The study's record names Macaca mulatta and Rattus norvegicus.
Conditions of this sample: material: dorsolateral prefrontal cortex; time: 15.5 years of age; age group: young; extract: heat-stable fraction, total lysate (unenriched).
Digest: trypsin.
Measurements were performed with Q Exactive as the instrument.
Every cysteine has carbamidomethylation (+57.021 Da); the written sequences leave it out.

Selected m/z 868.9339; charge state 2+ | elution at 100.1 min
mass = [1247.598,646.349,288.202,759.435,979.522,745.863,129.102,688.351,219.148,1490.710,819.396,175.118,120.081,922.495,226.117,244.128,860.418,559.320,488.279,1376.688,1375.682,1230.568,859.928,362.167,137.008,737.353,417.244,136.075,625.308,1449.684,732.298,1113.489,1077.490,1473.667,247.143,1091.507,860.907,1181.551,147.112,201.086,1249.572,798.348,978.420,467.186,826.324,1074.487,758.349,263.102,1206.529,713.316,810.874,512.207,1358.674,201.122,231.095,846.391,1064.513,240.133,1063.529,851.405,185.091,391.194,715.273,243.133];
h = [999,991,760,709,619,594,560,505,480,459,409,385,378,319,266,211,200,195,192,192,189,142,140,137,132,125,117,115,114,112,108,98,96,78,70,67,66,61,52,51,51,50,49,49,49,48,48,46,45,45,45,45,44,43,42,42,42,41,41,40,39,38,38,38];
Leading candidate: KMTGSNTEEIDSRIR [fairly confident, 90%]
Calculated monoisotopic mass: 1735.8523 Da; Precursor mass error: +0.5 ppm; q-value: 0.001
Identified fragments: 175.118 = y1 +R; 288.202 = y2 +I; 759.435 = y6; 1376.688 = y12; 978.420 = b9; 1091.507 = b10 +I; 1206.529 = b11 +D; 1449.684 = b13 +SR; 1358.674 = y12-H2O; 1074.487 = b10-NH3; 859.928 = parent-H2O²⁺; 860.418 = parent-NH3²⁺